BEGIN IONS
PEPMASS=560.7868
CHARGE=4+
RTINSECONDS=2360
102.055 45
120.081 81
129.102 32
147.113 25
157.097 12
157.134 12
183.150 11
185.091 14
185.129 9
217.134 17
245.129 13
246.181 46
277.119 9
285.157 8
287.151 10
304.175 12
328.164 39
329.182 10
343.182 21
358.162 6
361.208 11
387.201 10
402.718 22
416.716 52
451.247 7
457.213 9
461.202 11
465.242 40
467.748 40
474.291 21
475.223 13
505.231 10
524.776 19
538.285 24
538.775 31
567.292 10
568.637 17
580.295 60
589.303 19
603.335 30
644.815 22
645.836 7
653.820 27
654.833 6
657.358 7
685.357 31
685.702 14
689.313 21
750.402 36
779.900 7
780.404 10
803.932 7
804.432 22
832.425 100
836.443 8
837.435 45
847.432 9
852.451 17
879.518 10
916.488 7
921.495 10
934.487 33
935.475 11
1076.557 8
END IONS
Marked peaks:
147.113  y1
246.181  y2
361.208  y3
474.291  y4
603.335  y5
750.402  y6
837.435  y7
934.487  y8
467.748  y8(2+)
304.175  b2
538.285  b4
685.357  b5
343.182  b5(2+)
832.425  b6
416.716  b6(2+)
465.242  b7(2+)
538.775  b8(2+)
589.303  b9(2+)
653.820  b10(2+)
129.102  y1-18
287.151  b2-17
580.295  b9-18(2+)
644.815  b10-18(2+)
657.358  a5
804.432  a6
157.097  int PS-28
185.091  int PS
217.134  int FP-28
245.129  int FP
277.119  int FE
358.162  int EID
461.202  int EPSF
505.231  int FEID
689.313  int PSFEID
102.055  imm(E)
120.081  imm(F)
Proposed peptide: FRPHFFPFTEPSFEIDVK
Conf.: almost certain
Monoisotopic mass: 2239.1102 Da
Bond coverage: 15 of 17
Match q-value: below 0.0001
Protein match: Phenylalanine--tRNA ligase alpha subunit (pheS, B2UP39)
Position in protein: 243-260
Organism: Akkermansia muciniphila
Measured neutral mass: 2239.118 Da
Order not fixed by the main ion series: F1-R2, P3-H4

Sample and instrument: Organism(s): Akkermansia muciniphila ATCC BAA-835. Conditions of this sample: strain: MucT (ATCC BAA-835); material: cells; medium: basal medium; treatment: vehicle control; time: 12 h. enzyme=trypsin. Fragment spectra were generated by HCD and measured on Orbitrap Exploris 480.